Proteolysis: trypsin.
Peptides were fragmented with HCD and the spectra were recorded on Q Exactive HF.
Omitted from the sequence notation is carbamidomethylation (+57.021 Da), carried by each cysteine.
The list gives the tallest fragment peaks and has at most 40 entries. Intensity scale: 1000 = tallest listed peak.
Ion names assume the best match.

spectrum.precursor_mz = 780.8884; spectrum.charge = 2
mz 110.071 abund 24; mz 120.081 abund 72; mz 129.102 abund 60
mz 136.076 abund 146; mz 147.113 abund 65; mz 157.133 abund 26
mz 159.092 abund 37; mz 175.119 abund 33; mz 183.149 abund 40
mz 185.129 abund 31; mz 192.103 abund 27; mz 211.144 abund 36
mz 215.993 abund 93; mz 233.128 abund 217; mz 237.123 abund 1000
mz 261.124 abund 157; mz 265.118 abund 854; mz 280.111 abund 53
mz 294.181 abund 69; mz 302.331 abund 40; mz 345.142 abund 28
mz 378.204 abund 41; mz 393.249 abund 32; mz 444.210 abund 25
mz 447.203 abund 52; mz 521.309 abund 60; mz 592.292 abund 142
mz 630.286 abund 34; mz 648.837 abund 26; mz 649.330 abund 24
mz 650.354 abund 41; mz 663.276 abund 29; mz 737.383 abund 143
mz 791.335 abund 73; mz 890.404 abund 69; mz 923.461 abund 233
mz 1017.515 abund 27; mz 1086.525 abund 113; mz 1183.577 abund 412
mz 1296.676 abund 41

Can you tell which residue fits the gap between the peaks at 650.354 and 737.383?
Difference 87.029, in line with serine (S) (residue mass 87.032).

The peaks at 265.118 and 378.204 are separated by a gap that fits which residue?
The gap comes to 113.086. The residue that fits is leucine or isoleucine (L/I), residue mass 113.084.

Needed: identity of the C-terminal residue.
K (lysine).

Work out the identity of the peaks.
imm(F) (120.08), y1-18 (129.10), imm(Y) (136.08), y1 (147.11), imm(W) (159.09), internal LP-28 (183.15), internal LP (211.14), internal PY-28 (233.13), a2 (237.12), internal PY (261.12), b2 (265.12), y2 (294.18), internal SEQ (345.14), b3 (378.20), y3 (393.25), internal SEQV (444.21), internal PYW (447.20), y4 (521.31), y9^2 (592.29), y10^2 (648.84), y5 (650.35), internal PYWSE (663.28), y6 (737.38), internal PYWSEQ (791.34), y7 (923.46), y8 (1086.53), y9 (1183.58)

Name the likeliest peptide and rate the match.
TYLPYWSEQVFK
Confidence: 0.99
Lower-ranked matches: none close